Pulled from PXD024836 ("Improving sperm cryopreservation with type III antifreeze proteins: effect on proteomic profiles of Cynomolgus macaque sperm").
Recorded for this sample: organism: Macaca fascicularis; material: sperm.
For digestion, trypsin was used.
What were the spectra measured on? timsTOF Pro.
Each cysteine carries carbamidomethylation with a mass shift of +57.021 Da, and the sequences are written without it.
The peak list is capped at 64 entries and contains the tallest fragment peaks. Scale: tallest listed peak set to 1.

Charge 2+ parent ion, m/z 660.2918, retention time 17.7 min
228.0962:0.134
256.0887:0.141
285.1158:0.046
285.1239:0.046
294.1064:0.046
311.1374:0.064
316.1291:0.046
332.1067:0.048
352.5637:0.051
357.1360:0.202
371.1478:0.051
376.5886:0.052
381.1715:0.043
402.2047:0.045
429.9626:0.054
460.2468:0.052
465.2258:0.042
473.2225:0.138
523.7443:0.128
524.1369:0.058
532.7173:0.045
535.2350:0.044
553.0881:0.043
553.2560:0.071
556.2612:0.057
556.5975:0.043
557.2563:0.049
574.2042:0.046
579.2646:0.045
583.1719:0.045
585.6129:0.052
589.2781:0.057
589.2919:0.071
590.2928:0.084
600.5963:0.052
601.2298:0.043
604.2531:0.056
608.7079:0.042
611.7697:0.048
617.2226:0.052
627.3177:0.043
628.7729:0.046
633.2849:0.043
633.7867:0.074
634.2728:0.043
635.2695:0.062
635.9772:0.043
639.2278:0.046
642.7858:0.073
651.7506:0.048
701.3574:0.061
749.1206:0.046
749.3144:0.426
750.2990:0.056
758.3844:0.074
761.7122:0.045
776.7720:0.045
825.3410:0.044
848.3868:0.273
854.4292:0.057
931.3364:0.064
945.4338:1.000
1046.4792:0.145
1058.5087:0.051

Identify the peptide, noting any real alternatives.
DGTTPVCEDIGR [secure]

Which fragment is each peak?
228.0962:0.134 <unassigned>
256.0887:0.141 <b3-18>
285.1158:0.046 <unassigned>
285.1239:0.046 <unassigned>
294.1064:0.046 <unassigned>
311.1374:0.064 <unassigned>
316.1291:0.046 <unassigned>
332.1067:0.048 <unassigned>
352.5637:0.051 <unassigned>
357.1360:0.202 <b4-18>
371.1478:0.051 <unassigned>
376.5886:0.052 <unassigned>
381.1715:0.043 <unassigned>
402.2047:0.045 <unassigned>
429.9626:0.054 <unassigned>
460.2468:0.052 <y4>
465.2258:0.042 <unassigned>
473.2225:0.138 <y8^2>
523.7443:0.128 <y9^2>
524.1369:0.058 <unassigned>
532.7173:0.045 <unassigned>
535.2350:0.044 <unassigned>
553.0881:0.043 <unassigned>
553.2560:0.071 <b6-18>
556.2612:0.057 <unassigned>
556.5975:0.043 <unassigned>
557.2563:0.049 <unassigned>
574.2042:0.046 <unassigned>
579.2646:0.045 <unassigned>
583.1719:0.045 <unassigned>
585.6129:0.052 <unassigned>
589.2781:0.057 <unassigned>
589.2919:0.071 <y5>
590.2928:0.084 <unassigned>
600.5963:0.052 <unassigned>
601.2298:0.043 <unassigned>
604.2531:0.056 <unassigned>
608.7079:0.042 <unassigned>
611.7697:0.048 <unassigned>
617.2226:0.052 <unassigned>
627.3177:0.043 <unassigned>
628.7729:0.046 <unassigned>
633.2849:0.043 <unassigned>
633.7867:0.074 <unassigned>
634.2728:0.043 <unassigned>
635.2695:0.062 <unassigned>
635.9772:0.043 <unassigned>
639.2278:0.046 <unassigned>
642.7858:0.073 <unassigned>
651.7506:0.048 <unassigned>
701.3574:0.061 <unassigned>
749.1206:0.046 <unassigned>
749.3144:0.426 <y6>
750.2990:0.056 <unassigned>
758.3844:0.074 <unassigned>
761.7122:0.045 <unassigned>
776.7720:0.045 <unassigned>
825.3410:0.044 <unassigned>
848.3868:0.273 <y7>
854.4292:0.057 <unassigned>
931.3364:0.064 <unassigned>
945.4338:1.000 <y8>
1046.4792:0.145 <y9>
1058.5087:0.051 <unassigned>

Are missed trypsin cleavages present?
No missed cleavages.

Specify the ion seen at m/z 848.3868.
The peak at m/z 848.3868 belongs to y7, i.e. the last 7 residues (VCEDIGR), charge 1+.

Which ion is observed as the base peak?
The peak at m/z 945.4338 is y8: the last 8 residues (PVCEDIGR), charge 1+.

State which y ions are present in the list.
y4, y5, y6, y7, y8 and y9.